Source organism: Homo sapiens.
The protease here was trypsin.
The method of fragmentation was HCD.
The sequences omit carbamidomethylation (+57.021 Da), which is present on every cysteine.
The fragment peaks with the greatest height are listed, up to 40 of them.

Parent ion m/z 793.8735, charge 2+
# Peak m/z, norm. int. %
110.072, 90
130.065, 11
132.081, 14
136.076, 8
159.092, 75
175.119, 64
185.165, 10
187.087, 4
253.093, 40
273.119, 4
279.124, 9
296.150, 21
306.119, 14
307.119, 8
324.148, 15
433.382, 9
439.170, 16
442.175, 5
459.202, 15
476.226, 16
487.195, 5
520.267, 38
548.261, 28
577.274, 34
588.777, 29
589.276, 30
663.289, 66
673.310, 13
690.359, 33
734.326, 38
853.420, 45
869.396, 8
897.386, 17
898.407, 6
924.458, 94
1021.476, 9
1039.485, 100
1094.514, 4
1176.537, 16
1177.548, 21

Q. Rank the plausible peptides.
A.
* (pyro)-QIWHDAYLTWDR (confident)

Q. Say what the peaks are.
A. y8 1039.485; y7 924.458; imm. H 110.072; imm. W 159.092; b5 663.289; y1 175.119; y6 853.420; internal HD 253.093; b6 734.326; a4 520.267; y4 577.274; y5 690.359; y9^2 13C 589.276; y9^2 588.777; b4 548.261; y9 13C 1177.548; internal WH-28 296.150; b7 897.386; y9 1176.537; internal WHD 439.170; y3 476.226; y3-17 459.202; internal WH 324.148; y8-18 1021.476; a7 869.396; imm. Y 136.076; internal HDAY 487.195; y2-17 273.119